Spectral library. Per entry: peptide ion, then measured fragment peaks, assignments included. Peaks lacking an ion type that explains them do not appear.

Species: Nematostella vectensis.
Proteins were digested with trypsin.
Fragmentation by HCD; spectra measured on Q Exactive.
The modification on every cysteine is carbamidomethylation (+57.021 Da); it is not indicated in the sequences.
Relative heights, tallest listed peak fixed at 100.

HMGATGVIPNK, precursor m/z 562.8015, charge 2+
84.082 23 (K-NH3 immonium)
86.097 21 (L/I immonium)
87.056 2 (N immonium)
101.072 27 (int. GA-CO)
110.072 64 (H immonium)
129.066 2 (int. GA)
129.103 49 (y1-H2O)
130.087 10 (y1-NH3)
147.113 18 (y1)
155.082 4 (int. AT-H2O)
173.093 11 (int. AT)
184.109 2 (int. PN-CO)
212.103 21 (int. PN)
230.114 3 (int. GAT)
241.112 9 (a2)
244.130 8 (y2-NH3)
261.157 15 (y2)
269.107 35 (b2)
329.182 2 (int. ATGV)
340.199 7 (y3-H2O)
341.181 14 (y3-NH3)
358.209 100 (y3)
397.167 8 (b4)
471.294 11 (y4)
555.234 4 (b6)
626.307 4 (a7)
654.306 29 (b7)
739.393 8 (a8)
767.388 30 (b8)
856.489 19 (y9)
987.520 8 (y10)
Reliability: firm, 99%

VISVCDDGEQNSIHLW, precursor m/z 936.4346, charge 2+
133.044 24 (C(cam) immonium)
159.092 8 (W immonium)
159.113 24 (int. SV-CO)
173.129 7 (int. IS-CO)
183.114 6 (int. IS-H2O)
185.166 100 (a2)
187.109 16 (int. SV)
201.124 19 (int. IS)
213.161 61 (b2)
251.151 32 (int. IH)
276.066 13 (int. CD)
282.182 64 (b3-H2O)
300.193 50 (b3)
315.168 14 (int. NSI)
318.182 15 (y2)
347.141 6 (int. SVC)
381.251 27 (b4-H2O)
391.095 14 (int. CDD)
399.266 7 (b4)
455.241 37 (y3)
728.306 7 (y12-H2O^2)
737.314 8 (y12^2)
769.408 7 (y6)
879.438 6 (y7-H2O)
880.437 8 (y7-NH3)
897.463 7 (y7)
1026.494 5 (y8)
1083.525 26 (y9)
1198.558 18 (y10)
1313.578 25 (y11)
1455.612 5 (y12-H2O)
1456.595 14 (y12-NH3)
1473.617 48 (y12)
1572.670 5 (y13)
1659.706 33 (y14)
Reliability: firm, 99%

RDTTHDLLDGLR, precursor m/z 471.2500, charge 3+
110.072 79 (H immonium)
158.094 5 (y1-NH3)
175.120 18 (y1)
272.135 6 (b2)
306.148 21 (b5^2)
345.225 41 (y3)
363.663 100 (b6^2)
420.204 13 (b7^2)
446.237 6 (a4)
456.222 6 (b4-H2O)
460.253 21 (y4)
474.231 20 (b4)
476.747 3 (b8^2)
573.338 32 (y5)
686.423 20 (y6)
801.448 25 (y7)
Reliability: firm, 99%

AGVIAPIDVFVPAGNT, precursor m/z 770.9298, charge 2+
120.066 3 (y1)
120.082 18 (F immonium)
216.098 9 (y2-H2O)
217.082 5 (y2-NH3)
226.120 12 (int. PAG)
228.135 23 (b3)
234.110 6 (y2)
270.182 4 (int. GVI)
273.120 10 (y3-H2O)
274.104 4 (y3-NH3)
313.225 7 (a4)
326.172 21 (int. PID)
340.163 23 (int. PAGN)
341.219 13 (b4)
345.143 7 (y4-NH3)
362.169 8 (y4)
384.262 12 (a5)
397.207 6 (int. APID)
412.257 12 (b5)
425.241 13 (int. PIDV)
441.209 13 (y5-H2O)
442.194 13 (y5-NH3)
459.222 100 (y5)
461.241 5 (int. DVFV)
558.291 12 (y6)
572.311 19 (int. PIDVF)
671.379 16 (int. PIDVFV)
836.494 5 (b9)
983.553 5 (b10)
Reliability: firm, 99%

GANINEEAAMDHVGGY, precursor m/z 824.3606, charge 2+
129.066 24 (b2)
136.076 100 (Y immonium)
182.081 19 (y1)
243.110 84 (b3)
328.199 29 (a4)
356.195 19 (b4)
357.177 12 (int. INE)
453.209 16 (b5-NH3)
532.252 20 (y5)
582.253 11 (b6-NH3)
647.281 14 (y6)
711.301 5 (b7-NH3)
760.326 5 (y14^2)
778.320 19 (y7)
849.358 23 (y8)
920.394 37 (y9)
1049.435 25 (y10)
1178.477 18 (y11)
1292.519 51 (y12)
Reliability: firm, 99%